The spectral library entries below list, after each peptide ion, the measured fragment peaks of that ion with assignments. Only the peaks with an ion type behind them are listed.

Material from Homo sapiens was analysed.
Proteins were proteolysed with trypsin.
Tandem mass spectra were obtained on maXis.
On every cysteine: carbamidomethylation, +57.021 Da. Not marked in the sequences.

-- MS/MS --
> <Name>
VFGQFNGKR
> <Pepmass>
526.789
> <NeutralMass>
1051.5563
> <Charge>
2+
|mz|relative abundance|ion|
|---|---|---|
|219.148|9|a(2)|
|247.145|4|b(2)|
|286.188|3|y(2)-17|
|333.155|3|int. FGQ|
|360.236|3|y(3)|
|403.712|8|y(7)(2+)|
|457.253|10|y(4)-17|
|474.279|13|y(4)|
|621.342|14|y(5)|
|732.371|16|y(6)-17|
|749.415|3|y(6)|
|789.396|10|y(7)-17|
|806.433|100|y(7)|
|936.452|10|y(8)-17|
|953.496|89|y(8)|
Match probability: 99%